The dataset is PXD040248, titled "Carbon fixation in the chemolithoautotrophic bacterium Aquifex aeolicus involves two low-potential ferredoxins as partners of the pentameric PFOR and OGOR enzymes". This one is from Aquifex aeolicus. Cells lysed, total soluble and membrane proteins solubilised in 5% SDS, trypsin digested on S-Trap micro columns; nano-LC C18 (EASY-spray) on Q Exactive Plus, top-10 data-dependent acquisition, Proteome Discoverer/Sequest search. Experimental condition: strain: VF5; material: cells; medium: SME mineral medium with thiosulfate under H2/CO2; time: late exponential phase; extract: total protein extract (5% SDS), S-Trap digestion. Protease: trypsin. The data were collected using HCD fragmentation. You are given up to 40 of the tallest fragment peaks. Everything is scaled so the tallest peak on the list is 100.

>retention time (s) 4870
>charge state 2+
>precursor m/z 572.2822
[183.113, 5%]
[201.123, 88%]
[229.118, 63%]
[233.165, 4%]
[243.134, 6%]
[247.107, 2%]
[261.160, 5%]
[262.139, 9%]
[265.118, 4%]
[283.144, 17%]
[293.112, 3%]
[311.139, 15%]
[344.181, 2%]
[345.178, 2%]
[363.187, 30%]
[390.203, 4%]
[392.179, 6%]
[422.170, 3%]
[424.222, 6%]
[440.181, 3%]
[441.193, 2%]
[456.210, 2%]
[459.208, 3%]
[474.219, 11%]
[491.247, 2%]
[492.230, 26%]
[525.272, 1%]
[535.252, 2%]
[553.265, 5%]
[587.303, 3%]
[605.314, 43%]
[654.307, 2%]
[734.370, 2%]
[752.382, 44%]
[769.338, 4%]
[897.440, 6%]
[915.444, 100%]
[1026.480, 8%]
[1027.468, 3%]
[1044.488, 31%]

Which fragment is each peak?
[(201.123, "a2"), (229.118, "b2"), (233.165, "int(FL-CO)"), (243.134, "int(LE)"), (261.160, "int(FL)"), (262.139, "y2"), (265.118, "int(EY-CO)"), (283.144, "int(YF-CO)"), (293.112, "int(EY)"), (311.139, "int(YF)"), (344.181, "int(LET)"), (345.178, "y3-H2O"), (363.187, "y3"), (390.203, "int(FLE)"), (392.179, "b3"), (422.170, "int(EYF-H2O)"), (424.222, "int(YFL)"), (440.181, "int(EYF)"), (459.208, "int(LETD)"), (474.219, "y4-H2O"), (491.247, "int(FLET)"), (492.230, "y4"), (553.265, "int(EYFL)"), (587.303, "y5-H2O"), (605.314, "y5"), (734.370, "y6-H2O"), (752.382, "y6"), (897.440, "y7-H2O"), (915.444, "y7"), (1026.480, "y8-H2O"), (1027.468, "y8-NH3"), (1044.488, "y8")]

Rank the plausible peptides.
1. VEYFLETDK	0.99

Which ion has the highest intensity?
That's y7 at m/z 915.444, in other words the last 7 residues (YFLETDK), charge 1+.

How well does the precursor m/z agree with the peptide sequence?
We calculate m/z 572.2821, so the error is +0.3 ppm.

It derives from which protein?
Heterodisulfide reductase subunit B (hdrB, O66718), residues 104 to 112.

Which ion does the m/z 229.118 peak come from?
The m/z 229.118 peak is b2, meaning the first 2 residues (VE), charge 1+.